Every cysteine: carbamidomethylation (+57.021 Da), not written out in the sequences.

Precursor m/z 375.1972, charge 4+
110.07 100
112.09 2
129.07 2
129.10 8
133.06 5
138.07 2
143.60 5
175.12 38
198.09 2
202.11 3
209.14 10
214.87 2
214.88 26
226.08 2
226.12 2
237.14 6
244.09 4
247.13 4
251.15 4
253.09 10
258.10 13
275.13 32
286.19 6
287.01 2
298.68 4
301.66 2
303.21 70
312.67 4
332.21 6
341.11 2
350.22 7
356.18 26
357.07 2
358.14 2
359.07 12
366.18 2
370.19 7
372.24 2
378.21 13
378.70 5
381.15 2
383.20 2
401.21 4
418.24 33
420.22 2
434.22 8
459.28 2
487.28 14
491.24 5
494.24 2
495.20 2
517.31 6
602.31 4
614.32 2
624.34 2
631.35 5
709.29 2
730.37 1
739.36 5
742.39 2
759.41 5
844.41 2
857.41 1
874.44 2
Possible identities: {"HHVLHDQNVDKR": 0.99}
PTMs: none
Monoisotopic mass: 1496.7597 Da
Mass error: +0.0 ppm
Bonds covered: 9 of 11
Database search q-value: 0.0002
Interpreted peaks: 110.07 -> Imm-H; 112.09 -> Imm-R-NH3; 138.07 -> b2++; 143.60 -> y2-NH3++; 175.12 -> y1; 209.14 -> internal HV-CO; 237.14 -> internal HV; 244.09 -> internal DQ; 247.13 -> a2; 251.15 -> internal LH; 253.09 -> internal HD; 275.13 -> b2; 286.19 -> y2-NH3; 303.21 -> y2; 312.67 -> b5++; 350.22 -> internal HVL; 356.18 -> b3-H2O; 358.14 -> internal DQN; 366.18 -> internal LHD; 370.19 -> b6++; 381.15 -> internal HDQ; 401.21 -> y3-NH3; 418.24 -> y3; 434.22 -> b7++; 459.28 -> a4; 487.28 -> b4; 491.24 -> b8++; 494.24 -> internal LHDQ; 495.20 -> internal HDQN; 517.31 -> y4; 614.32 -> y5-NH3; 624.34 -> b5; 631.35 -> y5; 739.36 -> b6; 742.39 -> y6-NH3; 759.41 -> y6; 857.41 -> y7-NH3; 874.44 -> y7

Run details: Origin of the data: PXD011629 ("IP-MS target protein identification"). Sample details: material: SDS-PAGE gel band of immunoprecipitate; treatment: immunoprecipitation with monoclonal antibody; extract: antibody pull-down, in-gel digest. Cleaved with trypsin. Frag. method: HCD.